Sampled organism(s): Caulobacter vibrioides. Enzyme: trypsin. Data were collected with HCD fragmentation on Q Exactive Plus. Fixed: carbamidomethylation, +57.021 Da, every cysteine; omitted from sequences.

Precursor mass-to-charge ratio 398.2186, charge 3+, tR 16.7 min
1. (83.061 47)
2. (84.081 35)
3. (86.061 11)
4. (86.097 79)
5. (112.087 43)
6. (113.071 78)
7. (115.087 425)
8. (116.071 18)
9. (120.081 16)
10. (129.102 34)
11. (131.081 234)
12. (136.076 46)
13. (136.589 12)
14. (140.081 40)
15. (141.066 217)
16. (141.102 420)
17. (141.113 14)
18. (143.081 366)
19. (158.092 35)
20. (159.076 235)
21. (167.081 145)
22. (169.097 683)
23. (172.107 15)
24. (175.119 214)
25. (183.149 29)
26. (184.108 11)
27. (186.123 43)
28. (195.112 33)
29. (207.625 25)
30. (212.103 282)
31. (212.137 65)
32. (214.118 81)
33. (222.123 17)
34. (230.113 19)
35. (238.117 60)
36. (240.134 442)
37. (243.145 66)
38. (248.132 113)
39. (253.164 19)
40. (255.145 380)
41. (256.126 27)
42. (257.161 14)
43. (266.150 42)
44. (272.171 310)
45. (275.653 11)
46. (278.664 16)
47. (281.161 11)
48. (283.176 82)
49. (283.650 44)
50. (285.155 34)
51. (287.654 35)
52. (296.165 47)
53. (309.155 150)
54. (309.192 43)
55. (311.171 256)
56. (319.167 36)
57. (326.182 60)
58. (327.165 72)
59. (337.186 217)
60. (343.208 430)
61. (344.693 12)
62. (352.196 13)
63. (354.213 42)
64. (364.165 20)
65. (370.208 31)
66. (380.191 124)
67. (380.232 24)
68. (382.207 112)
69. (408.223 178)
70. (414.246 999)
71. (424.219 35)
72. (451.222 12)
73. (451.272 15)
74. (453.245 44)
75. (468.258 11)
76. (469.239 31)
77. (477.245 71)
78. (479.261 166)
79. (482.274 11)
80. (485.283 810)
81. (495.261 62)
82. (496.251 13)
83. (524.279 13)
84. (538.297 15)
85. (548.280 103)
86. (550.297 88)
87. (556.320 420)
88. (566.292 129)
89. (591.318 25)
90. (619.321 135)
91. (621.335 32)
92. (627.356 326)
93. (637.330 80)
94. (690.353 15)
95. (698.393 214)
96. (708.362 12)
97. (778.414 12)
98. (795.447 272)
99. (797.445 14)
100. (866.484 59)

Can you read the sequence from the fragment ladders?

The precursor's neutral mass is 1191.634 Da, given m/z 398.2186 and charge 3+.

y fragments, read from the C-terminus, starting with one water and one proton (19.018):
y1 175.119: +156.101 = R
y2 272.171: +97.052 = P
y3 343.208: +71.037 = A
y4 414.246: +71.038 = A
y5 485.283: +71.037 = A
y6 556.320: +71.037 = A
y7 627.356: +71.036 = A
y8 698.393: +71.037 = A
y9 795.447: +97.054 = P
y10 866.484: +71.037 = A
Step from the last y ion to MH+: 326.16 = a gap, not read here

Reading from the N-terminal end, the b series starts at a proton (1.007):
b2 159.076: +158.069 = maybe A + S, or G + T; order not shown
b3 230.113: +71.037 = A
b4 327.165: +97.052 = P
b6 495.261: +168.096 = maybe A + P; order not shown
b7 566.292: +71.031 = A
b8 637.330: +71.038 = A
b9 708.362: +71.032 = A

Partial sequence: [gap 158.069]APAPAAAAAAPR.

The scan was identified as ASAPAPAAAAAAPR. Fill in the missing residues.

Gap 158.069 -> AS (158.069)
Whole peptide: calculated 1191.636 Da, measured 1191.634.

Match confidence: near certain
Interpreted peaks: 112.087 imm R-NH3; 115.087 int(AA-CO); 131.081 a(2); 136.589 y(2)²⁺; 141.066 b(2)-H2O; 141.102 int(AP-CO); 143.081 int(AA); 158.092 y(1)-NH3; 159.076 b(2); 169.097 int(AP); 172.107 y(3)²⁺; 175.119 y(1); 207.625 y(4)²⁺; 212.103 b(3)-H2O; 214.118 int(AAA); 230.113 b(3); 240.134 int(APA); 243.145 y(5)²⁺; 255.145 y(2)-NH3; 266.150 int(PAP); 272.171 y(2); 278.664 y(6)²⁺; 285.155 int(AAAA); 309.155 b(4)-H2O; 311.171 int(APAA); 326.182 y(3)-NH3; 327.165 b(4); 337.186 int(APAP); 343.208 y(3); 380.191 b(5)-H2O; 382.207 int(PAAAA); 408.223 int(PAPAA); 414.246 y(4); 453.245 int(PAAAAA); 468.258 y(5)-NH3; 477.245 b(6)-H2O; 479.261 int(PAPAAA); 482.274 y(11)²⁺; 485.283 y(5); 495.261 b(6); 538.297 a(7); 548.280 b(7)-H2O; 556.320 y(6); 566.292 b(7); 619.321 b(8)-H2O; 627.356 y(7); 637.330 b(8); 690.353 b(9)-H2O; 698.393 y(8); 708.362 b(9); 778.414 y(9)-NH3; 795.447 y(9); 866.484 y(10)